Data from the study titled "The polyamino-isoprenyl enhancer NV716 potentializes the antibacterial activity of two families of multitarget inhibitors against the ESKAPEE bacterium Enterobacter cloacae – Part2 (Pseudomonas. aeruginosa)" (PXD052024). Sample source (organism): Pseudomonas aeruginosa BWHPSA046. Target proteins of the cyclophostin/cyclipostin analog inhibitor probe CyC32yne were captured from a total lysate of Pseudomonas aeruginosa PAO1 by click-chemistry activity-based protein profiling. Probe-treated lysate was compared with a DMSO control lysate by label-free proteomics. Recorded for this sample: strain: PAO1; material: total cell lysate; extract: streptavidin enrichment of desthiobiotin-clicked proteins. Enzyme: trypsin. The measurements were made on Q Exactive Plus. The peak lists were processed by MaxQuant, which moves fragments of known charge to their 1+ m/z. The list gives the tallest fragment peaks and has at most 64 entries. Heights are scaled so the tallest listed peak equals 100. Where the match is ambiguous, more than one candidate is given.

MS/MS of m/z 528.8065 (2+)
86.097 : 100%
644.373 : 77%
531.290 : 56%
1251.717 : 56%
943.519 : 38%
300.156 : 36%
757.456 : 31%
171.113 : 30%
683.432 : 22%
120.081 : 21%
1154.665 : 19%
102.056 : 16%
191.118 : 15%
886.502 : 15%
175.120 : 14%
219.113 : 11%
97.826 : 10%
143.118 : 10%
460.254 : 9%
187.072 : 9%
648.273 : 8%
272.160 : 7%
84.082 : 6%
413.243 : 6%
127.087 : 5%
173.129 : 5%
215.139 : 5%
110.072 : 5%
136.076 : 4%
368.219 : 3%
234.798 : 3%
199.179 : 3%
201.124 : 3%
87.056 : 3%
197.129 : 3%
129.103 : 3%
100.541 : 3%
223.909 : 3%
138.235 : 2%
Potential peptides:
#1 LGELLAD[Carbamidomethyl]IR (confidence 75%)
Observed mass: 1055.598 Da
Labelled peaks: imm L/I (86.097); y5 (644.373); y4 (531.290); y8 (943.519); b3 (300.156); y6 (757.456); b2 (171.113); imm E (102.056); y7 (886.502); y1 (175.120); a2 (143.118); y3 (460.254); int GE (187.072); a3 (272.160); b4 (413.243)